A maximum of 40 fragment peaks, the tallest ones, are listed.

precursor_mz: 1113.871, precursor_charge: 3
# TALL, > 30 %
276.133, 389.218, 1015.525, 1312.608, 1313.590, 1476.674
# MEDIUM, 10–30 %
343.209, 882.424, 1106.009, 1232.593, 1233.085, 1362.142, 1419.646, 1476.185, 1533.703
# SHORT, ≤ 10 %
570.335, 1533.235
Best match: FQIIDVC(+57.02)GMMDPITKYTHQFASADNIPAR (prob. 90%)
PTMs: carbamidomethylation on C7; Molecular formula: C147H227N39O44S3; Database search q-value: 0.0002; Protein match: Acetolactate synthase (PP_1157, Q877U6); Observed mass: 3338.591 Da; Order not fixed by the main ion series: F1-Q2, G8-D11, P12-D24, N25-I26, P27-R29
Peak identities: [(276.133, "b2"), (1015.525, "y18++"), (389.218, "b3"), (1312.608, "y23++"), (1419.646, "y25++"), (1233.085, "y22++ M+1"), (1232.593, "y22++"), (343.209, "y3"), (1476.185, "y26++"), (1362.142, "y24++"), (570.335, "y5")]

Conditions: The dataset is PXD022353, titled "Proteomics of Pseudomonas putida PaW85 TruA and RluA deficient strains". Organism(s): Pseudomonas putida KT2440. Conditions of this sample: strain: PaW85 (KT2440 isogenic); material: whole cells; genotype: wild type; medium: M9 glucose + casamino acids; time: mid-log phase. The digestion used trypsin. Instrument used: LTQ Orbitrap XL.